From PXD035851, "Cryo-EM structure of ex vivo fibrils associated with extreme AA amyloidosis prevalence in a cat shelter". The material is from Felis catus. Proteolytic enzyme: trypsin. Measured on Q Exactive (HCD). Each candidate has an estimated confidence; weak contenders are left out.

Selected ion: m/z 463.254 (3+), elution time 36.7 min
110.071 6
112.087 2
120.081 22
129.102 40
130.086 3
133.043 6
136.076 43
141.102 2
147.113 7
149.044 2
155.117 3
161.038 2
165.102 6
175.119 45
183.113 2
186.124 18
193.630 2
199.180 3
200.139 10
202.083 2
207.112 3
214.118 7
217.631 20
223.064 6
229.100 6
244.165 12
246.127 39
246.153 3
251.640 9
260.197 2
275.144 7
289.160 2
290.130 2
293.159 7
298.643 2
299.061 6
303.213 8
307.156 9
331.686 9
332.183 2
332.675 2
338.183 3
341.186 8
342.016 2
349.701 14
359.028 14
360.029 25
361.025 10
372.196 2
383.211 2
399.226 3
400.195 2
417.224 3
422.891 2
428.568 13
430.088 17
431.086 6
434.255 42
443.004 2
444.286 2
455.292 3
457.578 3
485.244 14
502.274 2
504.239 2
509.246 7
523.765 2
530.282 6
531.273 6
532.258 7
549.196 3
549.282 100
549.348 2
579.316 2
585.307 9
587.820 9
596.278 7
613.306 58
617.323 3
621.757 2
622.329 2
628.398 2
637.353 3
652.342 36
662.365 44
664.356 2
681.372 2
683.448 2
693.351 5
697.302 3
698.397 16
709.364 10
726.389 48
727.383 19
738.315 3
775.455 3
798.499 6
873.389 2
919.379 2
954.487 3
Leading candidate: NVRDQLIDMKR
Posterior probability: 0.99
Modifications: none; Chemical formula: C57H102N20O18S; Theoretical neutral mass: 1386.7402 Da; Matched intensity: 50%; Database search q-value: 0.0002; Order taken from the database: R3-D4
Assigned peaks:
  549.282 y4
  613.306 b5
  726.389 b6
  175.119 y1
  662.365 y5
  434.255 y3
  217.631 y3^2
  186.124 a2
  698.397 a6
  485.244 b4
  709.364 b6-NH3
  331.686 y5^2
  585.307 a5
  587.820 y9^2
  307.156 b5^2
  303.213 y2
  275.144 y4^2
  596.278 b5-NH3
  214.118 b2
  532.258 y4-NH3
  531.273 y4-H2O
  417.224 y3-NH3
  637.353 y10^2
  775.455 y6
  457.578 precursor-NH3^3
  400.195 internal RDQ
  298.643 b5-NH3^2
  112.087 imm R-NH3